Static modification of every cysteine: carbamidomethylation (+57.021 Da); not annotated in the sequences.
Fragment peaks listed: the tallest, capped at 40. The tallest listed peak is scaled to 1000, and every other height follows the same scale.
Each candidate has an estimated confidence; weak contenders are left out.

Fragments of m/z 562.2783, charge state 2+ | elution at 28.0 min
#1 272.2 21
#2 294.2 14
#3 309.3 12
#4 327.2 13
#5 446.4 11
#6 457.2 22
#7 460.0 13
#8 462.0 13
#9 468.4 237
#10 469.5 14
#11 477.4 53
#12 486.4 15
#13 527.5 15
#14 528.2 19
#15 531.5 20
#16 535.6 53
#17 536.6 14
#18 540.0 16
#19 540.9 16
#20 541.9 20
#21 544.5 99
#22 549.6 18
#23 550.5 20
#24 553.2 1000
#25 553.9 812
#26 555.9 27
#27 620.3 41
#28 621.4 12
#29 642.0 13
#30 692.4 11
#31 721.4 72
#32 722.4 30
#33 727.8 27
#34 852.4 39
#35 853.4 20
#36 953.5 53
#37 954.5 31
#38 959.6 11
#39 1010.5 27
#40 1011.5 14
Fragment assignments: 294.2 is y(2), 457.2 is y(3), 620.3 is y(4), 721.4 is y(5), 852.4 is y(6), 953.5 is y(7), 477.4 is y(7)²⁺, 1010.5 is y(8), 272.2 is b(3), 468.4 is y(7)-H2O²⁺, 553.2 is prec-H2O²⁺, 621.4 is y(4)+i, 722.4 is y(5)+i, 853.4 is y(6)+i, 954.5 is y(7)+i, 1011.5 is y(8)+i
Candidate: LGTMTYYFK
Estimated confidence: 99%
Alternatives: none
Modifications: none
Calculated monoisotopic mass: 1122.5420 Da
Mass error: +0.1 ppm
Intensity explained: 56%
Cleavages seen: 7 of 8
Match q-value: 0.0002
Protein match: Helix-turn-helix domain containing protein (B2M23_20245, A0AAC9W5E8)
Position in protein: 45-53
Organism: Eubacterium limosum
Measured neutral mass: 1122.542 Da

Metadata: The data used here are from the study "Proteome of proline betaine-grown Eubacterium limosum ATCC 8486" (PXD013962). The sample derives from Eubacterium limosum. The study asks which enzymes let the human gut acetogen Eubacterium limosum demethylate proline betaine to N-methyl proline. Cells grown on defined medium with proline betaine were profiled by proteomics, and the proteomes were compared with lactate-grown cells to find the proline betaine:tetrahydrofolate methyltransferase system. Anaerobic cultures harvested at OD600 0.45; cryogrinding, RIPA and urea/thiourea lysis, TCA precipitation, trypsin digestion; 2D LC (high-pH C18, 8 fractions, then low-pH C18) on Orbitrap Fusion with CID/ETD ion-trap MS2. Sample details: strain: ATCC 8486; material: cells; medium: defined medium with 50 mM proline betaine; treatment: growth substrate proline betaine. Proteolytic enzyme: trypsin. Acquisition was done on Orbitrap Fusion. Expect fragment mass errors of up to 0.5 m/z.